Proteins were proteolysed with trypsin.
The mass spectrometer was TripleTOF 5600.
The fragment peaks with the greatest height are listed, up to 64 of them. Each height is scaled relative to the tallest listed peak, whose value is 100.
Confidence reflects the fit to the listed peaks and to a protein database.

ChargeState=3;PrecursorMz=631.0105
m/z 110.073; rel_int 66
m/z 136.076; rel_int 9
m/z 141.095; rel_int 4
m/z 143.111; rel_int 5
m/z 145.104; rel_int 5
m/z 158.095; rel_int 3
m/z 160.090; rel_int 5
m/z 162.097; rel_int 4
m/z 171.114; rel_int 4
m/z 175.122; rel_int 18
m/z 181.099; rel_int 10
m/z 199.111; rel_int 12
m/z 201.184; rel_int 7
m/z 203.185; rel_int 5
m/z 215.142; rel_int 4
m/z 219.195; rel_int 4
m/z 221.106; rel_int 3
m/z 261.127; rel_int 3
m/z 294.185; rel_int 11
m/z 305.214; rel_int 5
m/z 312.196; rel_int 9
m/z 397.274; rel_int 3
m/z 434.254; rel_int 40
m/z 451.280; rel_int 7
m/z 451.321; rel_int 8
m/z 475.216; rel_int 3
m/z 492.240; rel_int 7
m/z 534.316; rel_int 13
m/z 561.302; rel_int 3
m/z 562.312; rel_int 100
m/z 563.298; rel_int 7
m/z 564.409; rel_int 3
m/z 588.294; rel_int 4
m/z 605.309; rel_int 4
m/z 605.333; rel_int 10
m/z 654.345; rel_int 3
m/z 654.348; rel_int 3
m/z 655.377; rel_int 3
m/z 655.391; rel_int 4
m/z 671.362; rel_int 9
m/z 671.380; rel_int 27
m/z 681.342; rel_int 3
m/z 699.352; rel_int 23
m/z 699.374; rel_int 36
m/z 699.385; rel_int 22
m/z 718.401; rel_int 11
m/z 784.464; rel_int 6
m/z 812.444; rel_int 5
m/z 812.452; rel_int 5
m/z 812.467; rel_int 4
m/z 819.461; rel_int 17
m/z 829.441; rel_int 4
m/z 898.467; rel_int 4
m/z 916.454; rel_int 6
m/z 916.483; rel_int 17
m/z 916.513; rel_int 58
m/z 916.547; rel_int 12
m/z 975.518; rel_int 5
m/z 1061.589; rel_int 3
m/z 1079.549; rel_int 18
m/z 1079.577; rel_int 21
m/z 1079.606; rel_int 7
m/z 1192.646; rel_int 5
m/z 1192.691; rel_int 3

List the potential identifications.
[iTRAQ8plex]-EQHIYPTIISTER
Chance of being right: 99%
Next best: nothing close

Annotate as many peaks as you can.
110.073 immonium H, 136.076 immonium Y, 158.095 y(1)-NH3+, 175.122 y(1)+, 305.214 intact tag, 434.254 b(1)+, 475.216 y(4)-NH3+, 492.240 y(4)+, 534.316 a(2)+, 562.312 b(2)+, 588.294 y(5)-NH3+, 605.333 y(5)+, 671.380 a(3)+, 699.374 b(3)+, 718.401 y(6)+, 784.464 a(4)+, 812.452 b(4)+, 819.461 y(7)+, 916.513 y(8)+, 975.518 b(5)+, 1079.577 y(9)+, 1192.646 y(10)+

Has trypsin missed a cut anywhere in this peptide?
No missed sites.

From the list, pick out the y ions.
y1, y4, y5, y6, y7, y8, y9 and y10.

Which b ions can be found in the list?
b1, b2, b3, b4 and b5.